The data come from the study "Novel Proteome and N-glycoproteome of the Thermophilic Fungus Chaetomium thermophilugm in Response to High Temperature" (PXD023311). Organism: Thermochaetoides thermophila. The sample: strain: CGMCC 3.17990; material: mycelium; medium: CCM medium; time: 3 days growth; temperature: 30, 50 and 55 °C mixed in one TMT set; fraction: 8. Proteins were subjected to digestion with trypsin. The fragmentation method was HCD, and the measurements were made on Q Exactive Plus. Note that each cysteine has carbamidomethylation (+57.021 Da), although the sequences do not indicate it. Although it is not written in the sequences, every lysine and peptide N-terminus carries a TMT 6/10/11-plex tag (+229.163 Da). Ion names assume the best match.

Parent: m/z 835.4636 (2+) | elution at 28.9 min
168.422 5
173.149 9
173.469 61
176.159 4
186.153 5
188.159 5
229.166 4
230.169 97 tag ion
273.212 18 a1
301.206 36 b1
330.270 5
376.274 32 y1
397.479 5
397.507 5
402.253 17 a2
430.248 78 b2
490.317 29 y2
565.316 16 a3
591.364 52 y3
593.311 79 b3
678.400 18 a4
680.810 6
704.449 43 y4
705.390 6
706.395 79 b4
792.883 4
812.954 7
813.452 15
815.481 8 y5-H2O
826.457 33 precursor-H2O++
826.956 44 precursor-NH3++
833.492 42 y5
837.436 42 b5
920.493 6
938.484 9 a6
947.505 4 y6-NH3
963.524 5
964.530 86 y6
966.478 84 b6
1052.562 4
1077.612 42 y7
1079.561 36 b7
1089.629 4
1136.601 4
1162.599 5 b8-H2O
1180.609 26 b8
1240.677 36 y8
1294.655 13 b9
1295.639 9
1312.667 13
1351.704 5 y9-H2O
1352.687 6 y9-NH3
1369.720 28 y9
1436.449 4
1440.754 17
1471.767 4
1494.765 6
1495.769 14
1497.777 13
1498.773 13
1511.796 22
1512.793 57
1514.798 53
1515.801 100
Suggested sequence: AEYIMELTNK - 99%
Modifications: only the fixed ones
Chemical formula: C69[13C]8H126N14[15N]2O22S
Monoisotopic mass: 1668.9162 Da
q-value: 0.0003
Taxon: Chaetomium thermophilum